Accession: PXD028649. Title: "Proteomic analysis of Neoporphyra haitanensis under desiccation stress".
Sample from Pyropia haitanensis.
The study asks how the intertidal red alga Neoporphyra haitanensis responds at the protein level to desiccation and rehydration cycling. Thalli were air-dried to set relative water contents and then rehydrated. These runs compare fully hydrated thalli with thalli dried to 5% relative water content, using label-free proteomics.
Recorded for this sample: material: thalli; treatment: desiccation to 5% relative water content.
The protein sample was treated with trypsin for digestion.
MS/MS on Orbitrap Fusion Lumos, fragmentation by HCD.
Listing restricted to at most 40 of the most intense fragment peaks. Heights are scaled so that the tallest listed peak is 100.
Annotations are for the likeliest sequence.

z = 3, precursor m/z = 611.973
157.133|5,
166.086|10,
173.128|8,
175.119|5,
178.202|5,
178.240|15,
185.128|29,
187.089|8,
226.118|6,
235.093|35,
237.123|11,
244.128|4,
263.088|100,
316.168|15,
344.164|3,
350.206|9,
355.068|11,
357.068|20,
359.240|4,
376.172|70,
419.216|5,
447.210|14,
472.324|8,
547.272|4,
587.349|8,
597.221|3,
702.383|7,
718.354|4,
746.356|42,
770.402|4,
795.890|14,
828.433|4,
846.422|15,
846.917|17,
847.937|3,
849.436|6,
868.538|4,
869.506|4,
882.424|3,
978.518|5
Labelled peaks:
| m/z | ion |
|---|---|
| 175.119 | y1 |
| 359.240 | y3 |
| 472.324 | y4 |
| 587.349 | y5 |
| 702.383 | y6 |
| 849.436 | y7 |
| 746.356 | y13^2 |
| 795.890 | y14^2 |
| 846.422 | y15^2 |
| 244.128 | b3 |
| 226.118 | b3-H2O |
| 846.917 | y15^2 13C |
Possible identities:
1. AATVGATYVEFDDLLAR plus a sodium ion in place of a proton (+21.982 Da), site not determined, highly likely, 90%
Measured neutral mass: 1832.897 Da